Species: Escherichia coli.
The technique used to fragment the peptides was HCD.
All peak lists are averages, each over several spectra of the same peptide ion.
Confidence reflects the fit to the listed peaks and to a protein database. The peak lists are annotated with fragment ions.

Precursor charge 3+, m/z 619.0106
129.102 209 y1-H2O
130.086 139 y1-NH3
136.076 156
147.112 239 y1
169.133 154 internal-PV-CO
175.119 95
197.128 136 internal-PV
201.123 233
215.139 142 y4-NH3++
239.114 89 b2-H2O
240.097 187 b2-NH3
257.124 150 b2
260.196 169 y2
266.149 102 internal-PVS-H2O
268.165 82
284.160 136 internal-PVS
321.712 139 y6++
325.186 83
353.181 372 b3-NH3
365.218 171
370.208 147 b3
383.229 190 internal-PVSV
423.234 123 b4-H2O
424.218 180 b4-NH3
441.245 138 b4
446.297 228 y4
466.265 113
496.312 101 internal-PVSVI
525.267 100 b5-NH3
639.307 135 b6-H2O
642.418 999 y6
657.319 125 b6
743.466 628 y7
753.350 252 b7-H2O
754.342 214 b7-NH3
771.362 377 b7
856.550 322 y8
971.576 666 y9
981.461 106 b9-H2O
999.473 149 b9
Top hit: QQLATDNIDITPVSVIK (99%)
Mods: none
Chemical formula: C81H139N21O28
Monoisotopic mass: 1854.0098 Da
Explained intensity: 89%
Protein: Ribokinase (rbsK, P0A9J6)
Species: Escherichia coli
Order not fixed by the main ion series: T5-D6, P12-V13, S14-V15